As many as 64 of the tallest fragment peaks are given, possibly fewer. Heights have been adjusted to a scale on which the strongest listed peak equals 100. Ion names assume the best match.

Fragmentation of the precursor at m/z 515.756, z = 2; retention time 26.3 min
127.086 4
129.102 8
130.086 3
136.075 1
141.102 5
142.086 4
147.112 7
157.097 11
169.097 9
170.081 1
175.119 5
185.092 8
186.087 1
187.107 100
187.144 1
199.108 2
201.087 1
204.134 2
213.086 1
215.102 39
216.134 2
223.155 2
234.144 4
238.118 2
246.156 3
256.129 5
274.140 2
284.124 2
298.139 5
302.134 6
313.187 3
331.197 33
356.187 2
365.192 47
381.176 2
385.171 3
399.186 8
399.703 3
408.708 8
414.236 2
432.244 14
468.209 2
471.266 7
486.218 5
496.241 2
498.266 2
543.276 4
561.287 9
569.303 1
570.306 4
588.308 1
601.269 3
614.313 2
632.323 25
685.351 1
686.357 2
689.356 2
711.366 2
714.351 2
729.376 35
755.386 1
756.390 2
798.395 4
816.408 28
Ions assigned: y1 +K (147.112) | y2 +S (234.144) | y3 +P (331.197) | y4 +T (432.244) | y5 +E (561.287) | y6 +A (632.323) | y7 +P (729.376) | y7^2 (365.192) | y8 +S (816.408) | y8^2 (408.708) | b2 +DV (215.102) | b3 +S (302.134) | b4 +P (399.186) | y1-18 (129.102) | y1-17 (130.086) | y2-18 (216.134) | y3-18 (313.187) | y4-18 (414.236) | y5-18 (543.276) | y6-18 (614.313) | y7-18 (711.366) | y7-18^2 (356.187) | y8-18 (798.395) | y8-18^2 (399.703) | b3-18 (284.124) | b4-18 (381.176) | a2 (187.107) | a3 (274.140) | internal-PA-28 (141.102) | internal-SP-28 (157.097) | internal-PA (169.097) | internal-SP (185.092) | internal-TP (199.108) | internal-AE (201.087) | internal-SPA-18 (238.118) | internal-SPA (256.129) | internal-PAE (298.139) | internal-SPAE (385.171) | internal-PAETP (496.241)
Assignment: DVSPAETPSK
Match confidence: almost certain, 99%
Mods: none; Elemental formula: C43H71N11O18; Monoisotopic mass: 1029.4979 Da; Share of listed intensity explained: 88%; Bonds covered: 8 of 9; From protein: RNA helicase (AXG93_1923s1700, A0A176VDJ7); Species: Marchantia polymorpha; Measured neutral mass: 1029.497 Da; Stretches of unproven order: D1-V2

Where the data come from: Biological source: Marchantia polymorpha. The proteins underwent trypsin digestion. Instrument: Orbitrap Exploris 480, HCD.